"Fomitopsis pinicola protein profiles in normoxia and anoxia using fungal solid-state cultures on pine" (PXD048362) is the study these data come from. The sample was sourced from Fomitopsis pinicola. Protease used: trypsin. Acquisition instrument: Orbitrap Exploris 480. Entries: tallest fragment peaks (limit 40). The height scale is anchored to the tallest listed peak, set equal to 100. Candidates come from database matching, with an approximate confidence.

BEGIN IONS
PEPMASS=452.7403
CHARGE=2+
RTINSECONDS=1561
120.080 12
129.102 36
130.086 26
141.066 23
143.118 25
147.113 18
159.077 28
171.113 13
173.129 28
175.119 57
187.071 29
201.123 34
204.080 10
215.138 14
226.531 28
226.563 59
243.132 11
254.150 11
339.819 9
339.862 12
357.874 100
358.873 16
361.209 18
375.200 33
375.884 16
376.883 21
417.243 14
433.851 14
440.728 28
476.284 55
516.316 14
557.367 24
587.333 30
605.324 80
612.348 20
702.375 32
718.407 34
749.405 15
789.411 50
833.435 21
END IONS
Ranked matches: {"ADIETSIR": "confident, 99%"}
Modifications: none; Share of listed intensity explained: 27%; Backbone bonds with an ion: 5 of 7; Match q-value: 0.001; Protein: NADP-dependent oxidoreductase domain-containing protein (FOMPIDRAFT_1029351, S8FLJ3); Position in protein: 81-88; Observed mass: 903.466 Da
Matched peaks:
605.324  y5
175.119  y1
476.284  y4
718.407  y6
187.071  b2
159.077  a2
833.435  y7
Probable co-eluting peptide: LSDAVIER [z=2] - b2 201.123, y3 417.243, y4 516.316, y6 702.375, y7 789.411